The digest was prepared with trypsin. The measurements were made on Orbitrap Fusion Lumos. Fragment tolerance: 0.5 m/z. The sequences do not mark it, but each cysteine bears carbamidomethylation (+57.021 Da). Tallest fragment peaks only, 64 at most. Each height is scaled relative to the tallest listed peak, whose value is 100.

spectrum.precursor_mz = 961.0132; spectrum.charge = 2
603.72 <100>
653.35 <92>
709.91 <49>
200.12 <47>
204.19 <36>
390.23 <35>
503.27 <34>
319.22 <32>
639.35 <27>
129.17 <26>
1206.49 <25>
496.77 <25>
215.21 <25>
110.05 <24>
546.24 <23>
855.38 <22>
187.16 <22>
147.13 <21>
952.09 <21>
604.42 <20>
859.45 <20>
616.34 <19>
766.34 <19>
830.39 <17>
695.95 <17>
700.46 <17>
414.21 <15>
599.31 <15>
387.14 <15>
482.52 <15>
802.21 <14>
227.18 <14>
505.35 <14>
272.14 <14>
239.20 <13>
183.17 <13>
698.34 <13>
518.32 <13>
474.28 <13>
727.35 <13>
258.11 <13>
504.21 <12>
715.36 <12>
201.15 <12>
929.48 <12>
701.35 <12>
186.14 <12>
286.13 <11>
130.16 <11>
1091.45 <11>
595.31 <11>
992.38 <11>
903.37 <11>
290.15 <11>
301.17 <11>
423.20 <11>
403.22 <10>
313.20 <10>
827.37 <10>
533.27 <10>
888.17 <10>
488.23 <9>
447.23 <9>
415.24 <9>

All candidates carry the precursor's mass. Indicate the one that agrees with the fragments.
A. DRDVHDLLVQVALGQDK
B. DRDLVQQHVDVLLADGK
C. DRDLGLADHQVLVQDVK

Candidate B.

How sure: 0.99
Peak identities: Imm-H (110.05); y1-H2O (129.17); y1 (147.13); y2-H2O (186.14); y2 (204.19); b2 (272.14); y3-H2O (301.17); y3 (319.22); b3 (387.14); y4 (390.23); y5 (503.27); y5+i (504.21); b5 (599.31); b10^2 (603.72); y6 (616.34); b11^2 (653.35); y7-NH3 (698.34); b12^2 (709.91); y7 (715.36); b6 (727.35); a7 (827.37); y8 (830.39); b7 (855.38); y9 (929.48); precursor-H2O^2 (952.09); b8 (992.38); b9 (1091.45); b10 (1206.49)